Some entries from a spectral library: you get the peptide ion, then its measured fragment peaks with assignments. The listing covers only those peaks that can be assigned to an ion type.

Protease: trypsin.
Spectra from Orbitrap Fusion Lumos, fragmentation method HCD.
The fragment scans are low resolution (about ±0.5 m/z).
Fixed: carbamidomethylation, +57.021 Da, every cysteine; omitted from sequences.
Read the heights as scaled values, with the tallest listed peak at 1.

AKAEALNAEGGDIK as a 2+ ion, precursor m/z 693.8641
<peaks>
(200.1,0.35) b2
(260.1,0.30) y2
(271.2,0.18) b3
(345.3,0.19) y7²⁺
(471.3,0.18) b5
(489.3,0.25) y5
(658.4,0.22) y13²⁺
(689.5,0.35) y7
(698.5,0.22) b7
(803.5,0.47) y8
(804.3,0.20) y8 isotope
(916.5,0.43) y9
(917.5,0.21) y9 isotope
(987.6,0.41) y10
(988.7,0.32) y10 isotope
(1116.6,0.37) y11
(1117.5,0.21) y11 isotope
(1127.5,0.26) b12
(1187.7,1.00) y12
(1188.7,0.49) y12 isotope
</peaks>
P(correct): 0.99

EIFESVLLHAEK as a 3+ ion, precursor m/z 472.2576
<peaks>
(215.2,0.85) a2
(225.2,0.10) b2-H2O
(243.2,0.14) b2
(276.3,0.08) y2
(347.3,0.26) y3
(355.9,0.30) y6²⁺
(372.3,0.07) b3-H2O
(391.7,0.12) y10³⁺
(405.5,0.14) y7²⁺
(448.8,0.35) y8²⁺
(484.3,0.59) y4
(485.3,0.18) y4 isotope
(513.5,0.21) y9²⁺
(587.1,0.24) y10²⁺
(597.4,0.65) y5
(598.4,0.21) y5 isotope
(710.5,1.00) y6
(711.5,0.38) y6 isotope
(809.5,0.22) y7
(810.6,0.12) y7 isotope
(879.6,0.06) y8-NH3
(896.5,0.82) y8
(897.5,0.40) y8 isotope
(1007.6,0.07) y9-H2O
(1025.6,0.17) y9
(1026.6,0.11) y9 isotope
</peaks>
P(correct): 0.99

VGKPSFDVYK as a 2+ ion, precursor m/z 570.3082
<peaks>
(157.1,0.05) b2
(310.2,0.07) y2
(409.3,0.07) y3
(428.4,0.09) y7²⁺
(492.5,0.12) y8²⁺
(520.9,0.10) y9²⁺
(524.4,0.06) y4
(671.4,0.04) y5
(731.4,0.07) b7
(758.4,0.07) y6
(830.5,0.05) b8
(837.4,0.05) y7-H2O
(855.5,1.00) y7
(856.4,0.55) y7 isotope
(1040.6,0.05) y9
</peaks>
P(correct): 0.99

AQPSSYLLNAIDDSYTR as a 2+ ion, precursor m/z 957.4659
<peaks>
(175.1,0.22) y1
(200.1,0.33) b2
(259.2,0.19) y2-NH3
(526.3,0.19) y4
(641.4,0.29) y5
(809.5,0.24) y14²⁺
(842.5,0.64) b8-H2O
(858.2,0.56) y15²⁺
(869.4,0.29) y7
(940.6,0.53) y8
(1054.5,1.00) y9
(1055.4,0.42) y9 isotope
(1167.6,0.83) y10
(1168.6,0.36) y10 isotope
(1280.7,0.68) y11
(1281.8,0.36) y11 isotope
(1443.7,0.26) y12
(1444.7,0.22) y12 isotope
(1530.7,0.23) y13
(1714.9,0.43) y15
</peaks>
P(correct): 0.99